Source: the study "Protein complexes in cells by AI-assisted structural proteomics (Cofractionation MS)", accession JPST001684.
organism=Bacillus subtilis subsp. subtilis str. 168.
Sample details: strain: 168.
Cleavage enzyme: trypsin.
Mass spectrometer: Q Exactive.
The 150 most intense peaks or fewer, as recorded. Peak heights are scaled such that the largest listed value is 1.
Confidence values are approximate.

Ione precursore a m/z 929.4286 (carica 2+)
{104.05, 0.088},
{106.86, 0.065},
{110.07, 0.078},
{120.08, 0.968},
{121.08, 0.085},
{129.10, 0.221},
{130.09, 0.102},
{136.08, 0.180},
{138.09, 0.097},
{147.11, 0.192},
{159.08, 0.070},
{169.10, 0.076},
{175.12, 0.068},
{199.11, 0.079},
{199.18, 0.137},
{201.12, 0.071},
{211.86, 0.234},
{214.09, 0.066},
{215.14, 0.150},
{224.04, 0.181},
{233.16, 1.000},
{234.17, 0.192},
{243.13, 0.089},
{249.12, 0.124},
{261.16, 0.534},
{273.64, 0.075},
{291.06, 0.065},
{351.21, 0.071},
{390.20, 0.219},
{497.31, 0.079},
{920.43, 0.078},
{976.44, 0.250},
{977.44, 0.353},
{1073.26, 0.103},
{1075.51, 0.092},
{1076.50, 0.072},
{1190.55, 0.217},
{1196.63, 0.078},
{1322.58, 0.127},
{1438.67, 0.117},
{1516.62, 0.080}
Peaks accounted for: 147.11 -> y1 +K | 976.44 -> y8 | 1075.51 -> y9 +V | 1190.55 -> y10 +D | 261.16 -> b2 +FI | 390.20 -> b3 +E | 129.10 -> y1-H2O | 130.09 -> y1-NH3 | 233.16 -> a2 | 920.43 -> precursor-H2O²⁺ | 215.14 -> int. IE-CO | 243.13 -> int. IE | 104.05 -> immonium M | 120.08 -> immonium F | 121.08 -> immonium F isotope | 234.17 -> a2 isotope
Interpretation: FIEFMDVGNTNQWEK - 90%
PTMs: none
Formula: C84H120N20O26S
Mass error: +1.2 ppm
Share of listed intensity explained: 62%
Bond coverage: 6 of 14
From protein: GTP 3',8-cyclase (moaA, P39757)
Taxon: Bacillus subtilis
Residues the ladder does not order: F1-I2, F4-M5, G8-E14